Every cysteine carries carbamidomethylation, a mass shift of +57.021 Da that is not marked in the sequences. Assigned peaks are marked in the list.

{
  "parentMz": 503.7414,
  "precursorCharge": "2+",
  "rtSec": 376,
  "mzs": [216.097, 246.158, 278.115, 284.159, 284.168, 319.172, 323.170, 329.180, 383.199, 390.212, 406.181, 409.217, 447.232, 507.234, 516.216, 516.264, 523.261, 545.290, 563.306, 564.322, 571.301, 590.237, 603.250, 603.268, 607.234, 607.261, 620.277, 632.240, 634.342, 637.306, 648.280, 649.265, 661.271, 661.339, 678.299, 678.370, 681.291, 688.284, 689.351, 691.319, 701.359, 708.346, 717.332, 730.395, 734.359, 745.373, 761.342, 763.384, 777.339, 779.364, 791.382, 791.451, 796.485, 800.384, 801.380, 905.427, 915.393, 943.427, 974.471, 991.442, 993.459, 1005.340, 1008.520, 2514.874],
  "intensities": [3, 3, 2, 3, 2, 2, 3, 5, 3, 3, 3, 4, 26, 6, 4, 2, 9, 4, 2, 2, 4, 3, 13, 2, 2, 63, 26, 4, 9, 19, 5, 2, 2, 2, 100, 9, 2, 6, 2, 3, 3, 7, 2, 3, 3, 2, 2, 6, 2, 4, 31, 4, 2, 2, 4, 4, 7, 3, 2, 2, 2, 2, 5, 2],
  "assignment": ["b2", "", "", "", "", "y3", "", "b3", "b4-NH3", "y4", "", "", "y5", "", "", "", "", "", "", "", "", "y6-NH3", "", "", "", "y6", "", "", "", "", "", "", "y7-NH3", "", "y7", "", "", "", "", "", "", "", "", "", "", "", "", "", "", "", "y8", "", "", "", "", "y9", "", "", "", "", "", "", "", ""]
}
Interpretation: TNIACGASGR - secure, 99%
Mods: only the fixed ones | Chemical formula: C38H67N15O15S | Monoisotopic mass: 1005.4662 Da | Mass error: +2.1 ppm | Bond coverage: 7 of 9 | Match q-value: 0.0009 | Precursor neutral mass: 1005.468 Da | Residues whose order the peaks leave open: S8-R10

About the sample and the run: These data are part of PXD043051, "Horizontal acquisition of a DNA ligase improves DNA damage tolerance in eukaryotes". The sample derives from Adineta vaga. Recorded for this sample: material: whole animal soluble protein extract. The sample was digested using trypsin. Measurements were performed with timsTOF Pro as the instrument.